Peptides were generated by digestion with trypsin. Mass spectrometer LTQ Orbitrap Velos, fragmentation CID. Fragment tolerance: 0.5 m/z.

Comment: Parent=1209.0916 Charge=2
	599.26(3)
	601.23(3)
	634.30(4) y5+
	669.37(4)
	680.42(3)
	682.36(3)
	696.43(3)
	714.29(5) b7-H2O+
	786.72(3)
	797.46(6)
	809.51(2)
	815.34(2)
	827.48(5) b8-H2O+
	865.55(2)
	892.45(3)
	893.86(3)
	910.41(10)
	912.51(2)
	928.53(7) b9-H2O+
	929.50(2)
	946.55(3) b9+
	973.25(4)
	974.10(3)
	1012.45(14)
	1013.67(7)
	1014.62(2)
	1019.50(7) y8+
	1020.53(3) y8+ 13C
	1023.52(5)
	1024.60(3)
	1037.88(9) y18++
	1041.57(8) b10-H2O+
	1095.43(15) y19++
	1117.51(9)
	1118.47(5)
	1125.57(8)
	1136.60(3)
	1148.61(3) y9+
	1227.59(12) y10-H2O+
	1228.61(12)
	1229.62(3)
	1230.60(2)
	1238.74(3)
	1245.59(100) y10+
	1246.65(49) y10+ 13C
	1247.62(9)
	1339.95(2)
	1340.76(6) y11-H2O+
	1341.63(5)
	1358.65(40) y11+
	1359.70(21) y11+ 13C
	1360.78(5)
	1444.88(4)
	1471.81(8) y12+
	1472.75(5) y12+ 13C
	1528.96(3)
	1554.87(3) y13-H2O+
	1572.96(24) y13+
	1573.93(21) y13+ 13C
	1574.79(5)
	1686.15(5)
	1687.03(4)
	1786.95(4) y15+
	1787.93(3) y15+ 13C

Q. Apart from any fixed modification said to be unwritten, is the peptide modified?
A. No modification to report.

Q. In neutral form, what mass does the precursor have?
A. Multiplying (m/z − 1.00728) by 2 gives a neutral mass of 2416.169 Da.

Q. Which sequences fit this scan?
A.
#1 IDDESATITIIPEQQEREDSK (very high)

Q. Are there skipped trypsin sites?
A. 1 found, after R17.

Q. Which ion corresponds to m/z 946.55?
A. The ion observed at m/z 946.55 is b9+. It represents the first 9 residues (IDDESATIT), charge 1+.

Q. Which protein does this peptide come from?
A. P110 membrane protein (p110, Q600G1, Mesomycoplasma hyopneumoniae), residues 1299 to 1319.